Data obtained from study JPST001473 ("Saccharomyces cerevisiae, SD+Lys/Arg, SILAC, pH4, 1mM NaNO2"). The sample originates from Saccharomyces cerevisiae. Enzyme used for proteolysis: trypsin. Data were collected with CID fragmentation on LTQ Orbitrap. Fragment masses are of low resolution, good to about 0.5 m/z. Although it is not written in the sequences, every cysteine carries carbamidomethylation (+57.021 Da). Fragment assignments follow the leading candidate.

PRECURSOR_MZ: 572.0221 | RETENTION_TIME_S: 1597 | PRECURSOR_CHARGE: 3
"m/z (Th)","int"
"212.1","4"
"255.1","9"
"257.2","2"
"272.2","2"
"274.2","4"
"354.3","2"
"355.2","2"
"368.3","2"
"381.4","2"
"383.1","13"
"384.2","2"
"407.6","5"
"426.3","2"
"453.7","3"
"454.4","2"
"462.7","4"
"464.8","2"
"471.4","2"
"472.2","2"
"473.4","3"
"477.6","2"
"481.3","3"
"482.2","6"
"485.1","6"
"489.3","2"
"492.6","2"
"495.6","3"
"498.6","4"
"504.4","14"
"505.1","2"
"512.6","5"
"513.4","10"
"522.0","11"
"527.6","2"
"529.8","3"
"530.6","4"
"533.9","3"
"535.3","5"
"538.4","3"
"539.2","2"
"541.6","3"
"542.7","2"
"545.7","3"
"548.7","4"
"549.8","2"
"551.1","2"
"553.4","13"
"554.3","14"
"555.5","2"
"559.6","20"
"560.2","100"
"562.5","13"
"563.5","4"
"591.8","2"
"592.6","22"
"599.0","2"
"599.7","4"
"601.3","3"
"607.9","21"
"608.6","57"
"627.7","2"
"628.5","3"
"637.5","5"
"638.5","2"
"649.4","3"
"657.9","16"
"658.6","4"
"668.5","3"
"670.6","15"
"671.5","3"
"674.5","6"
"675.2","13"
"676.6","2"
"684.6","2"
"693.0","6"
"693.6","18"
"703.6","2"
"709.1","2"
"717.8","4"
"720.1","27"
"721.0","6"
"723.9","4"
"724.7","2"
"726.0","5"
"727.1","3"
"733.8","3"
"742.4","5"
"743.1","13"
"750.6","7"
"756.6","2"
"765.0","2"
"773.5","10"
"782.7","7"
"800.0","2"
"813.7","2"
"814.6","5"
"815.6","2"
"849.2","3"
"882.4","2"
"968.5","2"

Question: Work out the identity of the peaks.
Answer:
| m/z | ion |
|---|---|
| 212.1 | b2-H2O |
| 383.1 | b4-NH3 |
| 384.2 | b4-NH3 13C |
| 481.3 | b5-H2O |
| 513.4 | y4 |
| 592.6 | b12-H2O++ |
| 608.6 | y11++ |
| 657.9 | y12++ |
| 693.6 | y13++ |
| 743.1 | y14++ |
| 773.5 | b15-H2O++ |
| 814.6 | y7 |
| 815.6 | y7 13C |

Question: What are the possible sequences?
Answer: QTVAVGVIK[+4.0251]SVDK[+4.0251]TEK[+4.0251] (confident, 99%)

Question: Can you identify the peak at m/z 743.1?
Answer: Peak m/z 743.1 -> y14++: the last 14 residues (VAVGVIKSVDKTEK), charge 2+.

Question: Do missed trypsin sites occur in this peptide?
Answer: Count: 0.